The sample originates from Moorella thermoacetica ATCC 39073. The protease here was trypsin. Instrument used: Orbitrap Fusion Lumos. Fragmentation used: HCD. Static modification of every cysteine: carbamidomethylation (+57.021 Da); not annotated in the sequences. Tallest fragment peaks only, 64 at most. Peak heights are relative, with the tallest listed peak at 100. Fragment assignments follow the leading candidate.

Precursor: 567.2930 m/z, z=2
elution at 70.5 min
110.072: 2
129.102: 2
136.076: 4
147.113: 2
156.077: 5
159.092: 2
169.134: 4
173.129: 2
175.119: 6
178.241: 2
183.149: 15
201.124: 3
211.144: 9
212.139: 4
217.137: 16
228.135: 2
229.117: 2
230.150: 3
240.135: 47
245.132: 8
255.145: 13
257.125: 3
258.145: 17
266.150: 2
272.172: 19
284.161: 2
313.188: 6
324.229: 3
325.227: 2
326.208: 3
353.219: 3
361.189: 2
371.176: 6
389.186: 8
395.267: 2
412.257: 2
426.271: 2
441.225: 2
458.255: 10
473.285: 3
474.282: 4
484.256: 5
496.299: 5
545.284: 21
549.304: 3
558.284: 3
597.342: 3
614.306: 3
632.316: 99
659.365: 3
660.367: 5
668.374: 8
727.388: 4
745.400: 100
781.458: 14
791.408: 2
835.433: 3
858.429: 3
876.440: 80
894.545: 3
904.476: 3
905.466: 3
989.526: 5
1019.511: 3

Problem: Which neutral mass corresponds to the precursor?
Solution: Computed: 1132.571 Da. Method: (m/z − 1.00728) × 2.

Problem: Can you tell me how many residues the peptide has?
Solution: It contains 10 residues.

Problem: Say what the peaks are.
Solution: 745.400 is y(6)+; 632.316 is y(5)+; 876.440 is y(7)+; 240.135 is b(3)-H2O+; 545.284 is y(4)+; 272.172 is y(2)+; 258.145 is b(3)+; 217.137 is IM-CO internal; 255.145 is y(2)-NH3+; 458.255 is y(3)+; 245.132 is IM internal; 389.186 is b(4)+; 371.176 is b(4)-H2O+; 175.119 is y(1)+; 989.526 is y(8)+; 484.256 is b(5)-H2O+; 727.388 is y(6)-H2O+; 858.429 is y(7)-H2O+; 201.124 is SI internal; 230.150 is a(3)+; 614.306 is y(5)-H2O+; 558.284 is parent-H2O++; 173.129 is SI-CO internal; 441.225 is y(3)-NH3+; 361.189 is a(4)+; 159.092 is imm. W

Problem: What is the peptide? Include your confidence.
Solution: GSIMLSSWPR, confident

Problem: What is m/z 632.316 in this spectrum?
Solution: The signal at m/z 632.316 corresponds to y(5)+, namely the last 5 residues (SSWPR), charge 1+.